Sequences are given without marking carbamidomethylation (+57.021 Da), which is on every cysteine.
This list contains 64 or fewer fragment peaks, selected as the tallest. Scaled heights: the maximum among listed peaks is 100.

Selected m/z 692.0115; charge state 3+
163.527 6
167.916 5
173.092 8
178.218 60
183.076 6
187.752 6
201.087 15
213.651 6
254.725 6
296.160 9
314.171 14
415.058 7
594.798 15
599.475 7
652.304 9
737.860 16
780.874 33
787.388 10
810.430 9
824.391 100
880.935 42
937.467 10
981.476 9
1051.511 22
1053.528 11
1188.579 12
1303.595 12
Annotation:
- 1051.511: y8
- 1188.579: y9 +H
- 594.798: y9²⁺
- 1303.595: y10 +D
- 652.304: y10²⁺
- 780.874: y13²⁺ +SAV
- 824.391: y14²⁺ +S
- 880.935: y15²⁺ +L
- 937.467: y16²⁺ +L
- 201.087: b2 +EA
- 314.171: b3 +L
- 183.076: b2-H2O
- 296.160: b3-H2O
- 173.092: a2
Proposed peptide: EALLSSAVDHGSDEVK[+114.0429]FR
Match probability: 0.90
Next best: none
Modifications: a diglycine remnant of ubiquitin on K16; Elemental formula: C88H140N26O32; Theoretical neutral mass: 2073.0127 Da; Protein's organism: Homo sapiens; Observed mass: 2073.013 Da; Residues whose order the peaks leave open: E1-A2, S6-V8, G11-R18

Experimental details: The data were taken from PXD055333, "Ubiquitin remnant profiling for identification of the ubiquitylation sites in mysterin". The sample was taken from Homo sapiens. Digestion protease: trypsin. Fragment spectra were generated by HCD and measured on Orbitrap Fusion Lumos.